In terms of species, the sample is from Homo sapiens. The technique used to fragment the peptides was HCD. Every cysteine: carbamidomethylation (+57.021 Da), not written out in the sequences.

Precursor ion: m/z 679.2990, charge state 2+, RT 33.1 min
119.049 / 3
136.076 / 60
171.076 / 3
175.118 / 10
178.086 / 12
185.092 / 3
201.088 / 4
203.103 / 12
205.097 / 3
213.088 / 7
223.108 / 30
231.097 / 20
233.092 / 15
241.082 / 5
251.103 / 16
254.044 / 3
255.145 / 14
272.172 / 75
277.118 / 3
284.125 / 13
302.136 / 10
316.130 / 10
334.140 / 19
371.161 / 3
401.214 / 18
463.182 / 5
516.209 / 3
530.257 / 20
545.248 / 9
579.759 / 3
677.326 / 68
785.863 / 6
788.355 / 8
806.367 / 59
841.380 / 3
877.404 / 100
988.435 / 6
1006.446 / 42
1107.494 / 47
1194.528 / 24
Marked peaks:
- 136.076: immonium Y
- 175.118: y1
- 201.088: int EA
- 203.103: int TE-28
- 213.088: int TE-18
- 223.108: a2
- 231.097: int TE
- 233.092: b2-18
- 251.103: b2
- 255.145: y2-17
- 272.172: y2
- 277.118: int EF
- 284.125: int TEA-18
- 302.136: int TEA
- 334.140: b3-18
- 401.214: y3
- 463.182: b4-18
- 530.257: y4
- 545.248: y9-18^2
- 677.326: y5
- 788.355: y6-18
- 806.367: y6
- 877.404: y7
- 988.435: y8-18
- 1006.446: y8
- 1107.494: y9
- 1194.528: y10
Best match: YSTEAEFEEPR
Probability: 99%
Lower-ranked matches: n/a
Modified residues: none; Calculated mass: 1356.5834 Da; Bond coverage: 10 of 10; Source protein: Alpha-2-macroglobulin receptor-associated protein (LRPAP1, P30533); Position in protein: 246-256; Order taken from the database: none